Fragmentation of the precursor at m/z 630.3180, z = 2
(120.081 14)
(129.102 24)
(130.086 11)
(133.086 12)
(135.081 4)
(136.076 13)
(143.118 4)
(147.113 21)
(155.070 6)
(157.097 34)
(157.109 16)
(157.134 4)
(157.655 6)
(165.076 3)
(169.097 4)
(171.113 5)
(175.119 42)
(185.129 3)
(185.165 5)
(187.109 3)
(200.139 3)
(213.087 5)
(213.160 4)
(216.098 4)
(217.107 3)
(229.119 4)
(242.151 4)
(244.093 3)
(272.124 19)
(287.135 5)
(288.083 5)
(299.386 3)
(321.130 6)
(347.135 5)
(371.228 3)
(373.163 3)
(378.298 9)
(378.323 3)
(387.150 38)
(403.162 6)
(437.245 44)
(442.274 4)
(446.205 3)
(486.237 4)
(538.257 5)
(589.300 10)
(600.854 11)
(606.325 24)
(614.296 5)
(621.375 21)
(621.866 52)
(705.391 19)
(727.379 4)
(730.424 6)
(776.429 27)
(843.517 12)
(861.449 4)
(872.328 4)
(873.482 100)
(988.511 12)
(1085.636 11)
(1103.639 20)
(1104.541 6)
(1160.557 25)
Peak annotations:
ion	m/z
a2+	129.102
y1-NH3+	130.086
internal AV-CO	143.118
y1+	147.113
b2+	157.097
internal PA	169.097
internal AV	171.113
internal DP	213.087
internal QL	242.151
b3+	272.124
internal GDD	288.083
internal W[Dioxidation]Q	347.135
y3-NH3+	371.228
b4+	387.150
y7++	437.245
internal VW[Dioxidation]Q	446.205
internal PAVW[Dioxidation]	486.237
y4-NH3+	589.300
y4+	606.325
internal PAVW[Dioxidation]Q	614.296
y5+	705.391
internal PAVW[Dioxidation]QL	727.379
y6+	776.429
y7+	873.482
y8+	988.511
y10+	1160.557
Leading candidate: VGDDPAVW[Dioxidation]QLK
Conf.: high, 90%
PTMs: dioxidation on W8
Formula: C56H86N14O19
Error: +1.7 ppm
Share of listed intensity explained: 57%
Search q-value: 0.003
Taxon: Homo sapiens
Order taken from the database: W8-L10

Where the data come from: The sample under study is from Homo sapiens. Sample conditions: strain: LX-2; material: hepatic stellate cell lysate (in vitro labeling); comparison: 20 µM DP-PT probe versus 20 µM DP-PT probe plus 100 µM DP. Proteins were digested with trypsin. Spectra were recorded on Q Exactive using HCD fragmentation.